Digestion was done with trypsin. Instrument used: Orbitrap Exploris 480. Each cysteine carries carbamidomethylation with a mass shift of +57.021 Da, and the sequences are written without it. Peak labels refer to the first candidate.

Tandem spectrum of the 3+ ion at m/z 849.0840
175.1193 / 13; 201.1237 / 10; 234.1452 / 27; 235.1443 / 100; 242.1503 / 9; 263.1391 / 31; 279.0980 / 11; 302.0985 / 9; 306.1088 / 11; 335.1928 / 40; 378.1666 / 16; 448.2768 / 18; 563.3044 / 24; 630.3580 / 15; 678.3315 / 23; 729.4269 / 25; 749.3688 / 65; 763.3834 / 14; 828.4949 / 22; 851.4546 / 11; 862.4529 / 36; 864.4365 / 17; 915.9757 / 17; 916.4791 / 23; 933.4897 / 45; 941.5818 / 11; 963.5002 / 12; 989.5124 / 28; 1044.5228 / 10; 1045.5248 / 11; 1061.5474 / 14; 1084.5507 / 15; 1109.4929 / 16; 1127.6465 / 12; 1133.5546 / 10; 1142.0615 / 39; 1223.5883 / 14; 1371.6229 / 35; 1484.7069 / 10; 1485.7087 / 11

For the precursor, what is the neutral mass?
2544.230 Da, which is the difference m/z − 1.00728 multiplied by 3.

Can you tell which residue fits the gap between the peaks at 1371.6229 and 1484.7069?
The step is 113.0840; leucine or isoleucine (L/I) has residue mass 113.0841 and matches it.

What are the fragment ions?
mz,ion
234.1452,y2
335.1928,y3
448.2768,y4
563.3044,y5
678.3315,y6
749.3688,y7
862.4529,y8
933.4897,y9
1061.5474,y10
851.4546,y15^2+
915.9757,y16^2+
989.5124,y17^2+
1084.5507,y18^2+
1142.0615,y19^2+
1223.5883,y20^2+
263.1391,b2
378.1666,b3
1371.6229,b10
1484.7069,b11
1044.5228,y10-17
1133.5546,y19-17^2+
235.1443,a2
242.1503,int. IQ
279.0980,int. YD
302.0985,int. ADD
306.1088,int. DW[Trp->Kynurenin]
916.4791,y16^2+ iso1
1045.5248,y10-17 iso1
1485.7087,b11 iso1

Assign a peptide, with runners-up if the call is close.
{"VYDW[Trp->Kynurenin]FEERLEIQAIADDITSK": 0.90}

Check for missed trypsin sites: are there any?
n = 1; after R8.

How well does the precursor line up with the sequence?
From the calculated m/z, 849.0867, an error of -3.2 ppm follows.

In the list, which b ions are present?
b2, b3, b10 and b11.

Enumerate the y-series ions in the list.
y2, y3, y4, y5, y6, y7, y8, y9, y10, y15, y16, y17, y18, y19 and y20.